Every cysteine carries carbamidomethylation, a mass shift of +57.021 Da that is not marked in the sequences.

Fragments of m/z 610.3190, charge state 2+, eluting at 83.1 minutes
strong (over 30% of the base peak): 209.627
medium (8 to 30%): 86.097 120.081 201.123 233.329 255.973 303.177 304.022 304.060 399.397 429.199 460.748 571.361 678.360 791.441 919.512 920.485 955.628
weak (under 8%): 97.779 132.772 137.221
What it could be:
1. DALEIFLDQR 90%
Molecular formula: C54H86N14O18
Calculated monoisotopic mass: 1218.6245 Da
Matched intensity: 39%
Protein match: NPL4 family protein (TGME49_271440, A0A125YWP5)
Species: Toxoplasma gondii
Measured neutral mass: 1218.623 Da
Peaks accounted for:
- imm(L/I), 86.10
- imm(F), 120.08
- y2+, 303.18
- b4+, 429.20
- y7++, 460.75
- y5+, 678.36
- y6+, 791.44
- y7+, 920.49

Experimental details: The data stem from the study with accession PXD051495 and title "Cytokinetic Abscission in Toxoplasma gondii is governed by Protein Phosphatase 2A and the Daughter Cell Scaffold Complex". The sample derives from Toxoplasma gondii. Protein digestion was performed with trypsin. The instrument used was Q Exactive HF.